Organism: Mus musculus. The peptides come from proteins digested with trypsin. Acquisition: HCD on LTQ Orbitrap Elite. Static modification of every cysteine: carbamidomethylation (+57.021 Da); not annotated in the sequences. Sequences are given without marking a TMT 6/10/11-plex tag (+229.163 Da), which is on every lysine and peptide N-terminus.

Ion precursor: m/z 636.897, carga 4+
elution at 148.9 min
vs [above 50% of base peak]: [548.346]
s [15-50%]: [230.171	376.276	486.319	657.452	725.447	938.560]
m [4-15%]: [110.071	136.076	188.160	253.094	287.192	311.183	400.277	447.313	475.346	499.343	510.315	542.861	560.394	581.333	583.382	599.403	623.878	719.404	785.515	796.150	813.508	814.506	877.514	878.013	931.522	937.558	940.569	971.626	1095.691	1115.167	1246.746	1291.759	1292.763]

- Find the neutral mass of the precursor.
  Evaluating 4 × (m/z − 1.00728) gives 2543.559 Da.

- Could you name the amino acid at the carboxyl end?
  The residue is lysine (K).

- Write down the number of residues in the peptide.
  The peptide is 18 residues long.

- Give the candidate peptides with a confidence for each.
  GIVKDIIHDPGRGAPLAK
Conf.: 99%

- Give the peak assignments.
  376.276 -> y(1) | 447.313 -> y(2) | 560.394 -> y(3) | 657.452 -> y(4) | 785.515 -> y(6) | 1095.691 -> y(9) | 548.346 -> y(9)^2 | 287.192 -> b(1) | 400.277 -> b(2) | 499.343 -> b(3) | 971.626 -> b(5) | 486.319 -> b(5)^2 | 542.861 -> b(6)^2 | 599.403 -> b(7)^2 | 725.447 -> b(9)^2 | 253.094 -> internal HD | 311.183 -> internal PGR | 110.071 -> immonium H | 230.171 -> intact tag